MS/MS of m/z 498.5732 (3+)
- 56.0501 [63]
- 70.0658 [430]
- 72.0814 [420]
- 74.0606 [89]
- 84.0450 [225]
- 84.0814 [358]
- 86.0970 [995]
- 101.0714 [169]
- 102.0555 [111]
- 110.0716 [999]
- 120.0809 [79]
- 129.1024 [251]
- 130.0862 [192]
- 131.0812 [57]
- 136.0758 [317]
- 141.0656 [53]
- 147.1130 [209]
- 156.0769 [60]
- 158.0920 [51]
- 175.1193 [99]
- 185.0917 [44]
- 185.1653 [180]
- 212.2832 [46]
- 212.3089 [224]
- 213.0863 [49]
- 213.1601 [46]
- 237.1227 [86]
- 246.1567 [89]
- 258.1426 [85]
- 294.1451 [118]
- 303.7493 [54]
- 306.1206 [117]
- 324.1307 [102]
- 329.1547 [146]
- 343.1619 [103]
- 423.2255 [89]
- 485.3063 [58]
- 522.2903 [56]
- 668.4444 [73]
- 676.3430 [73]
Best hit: ADHPDAEVHVFEK, probable
Modified residues: none | Formula: C66H96N18O22 | Monoisotopic mass: 1492.6947 Da | Mass error: +2.1 ppm | Intensity explained: 55% | Bonds covered: 4 of 12 | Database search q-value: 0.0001 | Precursor neutral mass: 1492.698 Da | Residues whose order the peaks leave open: A1-H3, P4-H9, F11-E12
Fragment ions:
- 56.0501 [63] = n/a
- 70.0658 [430] = Imm-P
- 72.0814 [420] = Imm-V
- 74.0606 [89] = y1^2+
- 84.0450 [225] = Imm-E-18
- 84.0814 [358] = Imm-K-17
- 86.0970 [995] = n/a
- 101.0714 [169] = n/a
- 102.0555 [111] = Imm-E
- 110.0716 [999] = Imm-H
- 120.0809 [79] = Imm-F
- 129.1024 [251] = y1-18
- 130.0862 [192] = y1-17
- 131.0812 [57] = n/a
- 136.0758 [317] = n/a
- 141.0656 [53] = n/a
- 147.1130 [209] = y1
- 156.0769 [60] = n/a
- 158.0920 [51] = n/a
- 175.1193 [99] = n/a
- 185.0917 [44] = int PD-28
- 185.1653 [180] = n/a
- 212.2832 [46] = n/a
- 212.3089 [224] = n/a
- 213.0863 [49] = int PD
- 213.1601 [46] = n/a
- 237.1227 [86] = n/a
- 246.1567 [89] = n/a
- 258.1426 [85] = y2-18
- 294.1451 [118] = n/a
- 303.7493 [54] = n/a
- 306.1206 [117] = b3-18
- 324.1307 [102] = b3
- 329.1547 [146] = n/a
- 343.1619 [103] = n/a
- 423.2255 [89] = y3
- 485.3063 [58] = n/a
- 522.2903 [56] = y4
- 668.4444 [73] = n/a
- 676.3430 [73] = n/a

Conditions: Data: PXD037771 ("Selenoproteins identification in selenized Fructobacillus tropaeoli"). organism=Fructobacillus tropaeoli. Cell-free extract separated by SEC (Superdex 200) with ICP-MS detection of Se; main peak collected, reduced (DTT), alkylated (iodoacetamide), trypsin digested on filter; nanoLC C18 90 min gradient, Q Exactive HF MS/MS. The sample: strain: CRL 2034; material: cell-free extract; medium: MRSf; time: 24 h growth; extract: size-exclusion chromatography selenium peak fraction, trypsin digest. The digestion used trypsin. The peptide ions were fragmented by HCD; the mass spectrometer was Q Exactive HF.